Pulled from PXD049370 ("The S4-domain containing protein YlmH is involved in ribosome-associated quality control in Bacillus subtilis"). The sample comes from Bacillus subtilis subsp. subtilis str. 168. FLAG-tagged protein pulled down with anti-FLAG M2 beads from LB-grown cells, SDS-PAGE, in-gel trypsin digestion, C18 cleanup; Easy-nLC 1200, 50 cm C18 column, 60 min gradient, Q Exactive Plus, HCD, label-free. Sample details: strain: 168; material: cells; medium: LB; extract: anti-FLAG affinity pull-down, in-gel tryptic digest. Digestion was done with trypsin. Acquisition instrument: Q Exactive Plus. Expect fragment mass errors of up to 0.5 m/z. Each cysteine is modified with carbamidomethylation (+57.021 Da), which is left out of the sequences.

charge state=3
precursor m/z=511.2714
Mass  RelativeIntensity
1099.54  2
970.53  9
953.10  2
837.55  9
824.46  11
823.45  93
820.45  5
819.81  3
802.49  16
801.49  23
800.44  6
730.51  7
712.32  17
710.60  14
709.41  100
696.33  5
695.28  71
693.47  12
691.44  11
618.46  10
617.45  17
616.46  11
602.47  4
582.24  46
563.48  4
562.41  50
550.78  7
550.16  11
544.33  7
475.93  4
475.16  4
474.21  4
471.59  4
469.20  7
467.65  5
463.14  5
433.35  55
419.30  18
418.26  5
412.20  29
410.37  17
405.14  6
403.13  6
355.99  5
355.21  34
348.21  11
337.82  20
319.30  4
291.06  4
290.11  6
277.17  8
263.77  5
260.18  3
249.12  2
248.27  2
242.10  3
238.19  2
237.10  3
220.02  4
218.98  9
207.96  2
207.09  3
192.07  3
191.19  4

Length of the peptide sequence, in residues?
The peptide has 13 residues.

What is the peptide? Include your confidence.
1. IPEELLQFEGQTK (0.99)

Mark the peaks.
y2 = 248.27, b6++ = 348.21, y6++ = 355.21, y7-H2O++ = 410.37, b7++ = 412.20, y7++ = 419.30, y4 = 433.35, b4 = 469.20, y8++ = 475.93, y5-H2O = 544.33, b9++ = 550.16, y5 = 562.41, y5 isotope = 563.48, b5 = 582.24, y6-H2O = 691.44, b12++ = 693.47, b6 = 695.28, b6 isotope = 696.33, y6 = 709.41, y6 isotope = 710.60, b7 = 823.45, b7 isotope = 824.46, y7 = 837.55, b8 = 970.53, b9 = 1099.54

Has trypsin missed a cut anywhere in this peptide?
Missed sites: 0.

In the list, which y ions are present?
y2, y4, y5, y6, y7 and y8.

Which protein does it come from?
DNA topoisomerase 4 subunit B (parE, Q59192), residues 328 to 340.

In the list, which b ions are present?
b4, b5, b6, b7, b8, b9 and b12.